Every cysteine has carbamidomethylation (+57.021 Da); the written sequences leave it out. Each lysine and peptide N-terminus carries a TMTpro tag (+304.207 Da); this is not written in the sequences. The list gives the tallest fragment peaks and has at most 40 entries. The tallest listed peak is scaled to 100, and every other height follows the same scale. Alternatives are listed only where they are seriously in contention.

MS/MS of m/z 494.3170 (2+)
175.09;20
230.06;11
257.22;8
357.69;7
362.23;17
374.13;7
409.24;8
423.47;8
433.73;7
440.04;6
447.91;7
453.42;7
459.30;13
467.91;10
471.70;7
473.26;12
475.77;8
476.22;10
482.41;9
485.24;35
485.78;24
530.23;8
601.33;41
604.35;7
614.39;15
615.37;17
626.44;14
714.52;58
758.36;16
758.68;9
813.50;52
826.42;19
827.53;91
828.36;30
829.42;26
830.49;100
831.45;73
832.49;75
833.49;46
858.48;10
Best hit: GPAALVR (99%)
Theoretical neutral mass: 986.6198 Da | Error: -0.3 ppm | Matched intensity: 27% | Bond coverage: 6 of 6 | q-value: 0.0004 | Protein match: Aromatic-amino-acid aminotransferase (KY5_4552, A0A291QCQ6) | Protein positions: 255-261 | Organism: Streptomyces formicae | Measured neutral mass: 986.619 Da | Stretches of unproven order: none
Identified fragments: 714.52 is b5+, 813.50 is b6+, 601.33 is b4+, 485.24 is prec-H2O++, 175.09 is y1+, 362.23 is b1+, 626.44 is y6+, 459.30 is b2+, 530.23 is b3+

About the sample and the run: The sample analysed here came from Streptomyces formicae. Experimental condition: material: whole-cell biomass; medium: SFM agar; time: 5 days growth. Peptides were generated by digestion with trypsin. For these measurements the instrument was Orbitrap Eclipse and fragmentation was done by CID. Fragment tolerance: 0.5 m/z.